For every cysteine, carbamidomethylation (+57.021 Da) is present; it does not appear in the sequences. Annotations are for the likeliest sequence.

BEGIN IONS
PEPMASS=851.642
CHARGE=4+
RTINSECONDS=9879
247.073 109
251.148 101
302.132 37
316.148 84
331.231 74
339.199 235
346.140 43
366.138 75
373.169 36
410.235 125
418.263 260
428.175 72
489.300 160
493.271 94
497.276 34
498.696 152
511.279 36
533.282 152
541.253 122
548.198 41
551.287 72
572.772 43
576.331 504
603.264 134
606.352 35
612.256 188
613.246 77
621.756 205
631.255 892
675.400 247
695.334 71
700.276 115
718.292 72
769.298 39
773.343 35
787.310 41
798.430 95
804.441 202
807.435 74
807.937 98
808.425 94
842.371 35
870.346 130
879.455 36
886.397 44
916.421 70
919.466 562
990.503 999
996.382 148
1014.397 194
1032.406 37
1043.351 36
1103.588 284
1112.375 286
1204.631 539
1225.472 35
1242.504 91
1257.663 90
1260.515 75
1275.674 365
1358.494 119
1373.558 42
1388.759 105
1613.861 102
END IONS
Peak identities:
331.231	y3 +LAK
418.263	y4 +S
489.300	y5 +A
576.331	y6 +S
675.400	y7 +V
804.441	y8 +E
919.466	y9 +D
990.503	y10 +A
1103.588	y11 +L
1204.631	y12 +T
1275.674	y13 +A
1388.759	y14 +L
1613.861	y16 +PQ
807.435	y16^2
251.148	b2 +HL
631.255	b5 +S(+79.97)NV
718.292	b6 +S
1043.351	b9 +S(+79.97)TG
1358.494	b12 +SID
1257.663	y13-H2O
798.430	y16-H2O^2
533.282	b5-H3PO4
613.246	b5-H2O
700.276	b6-H2O
787.310	b7-H3PO4
1032.406	b10-H3PO4
1112.375	b10-H2O
1260.515	b12-H3PO4
603.264	a5
247.073	internal-DM
302.132	internal-VDS
316.148	internal-SID
339.199	internal-PQL
346.140	internal-DMV
373.169	internal-GSID
410.235	internal-PQLA
428.175	internal-DSPQ
807.937	y16^2 13C
Sequence: HLS(+79.97)NVSS(+79.97)TGSIDMVDSPQLATLADEVSASLAK
Posterior probability: 70%
Other possibilities: HLS(+79.97)NVS(+79.97)STGSIDMVDSPQLATLADEVSASLAK (15%); HLS(+79.97)NVSST(+79.97)GSIDMVDSPQLATLADEVSASLAK (10%)
Too few site-determining ions to place the modification firmly.
Neutral mass: 3402.539 Da

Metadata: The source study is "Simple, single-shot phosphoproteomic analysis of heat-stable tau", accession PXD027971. Species listed for the study: Macaca mulatta and Rattus norvegicus. The sample: material: dorsolateral prefrontal cortex; time: 7 years of age; age group: young; extract: heat-stable fraction, TiO2 phosphopeptide enrichment. The protein sample was treated with trypsin for digestion. Data were collected on Q Exactive.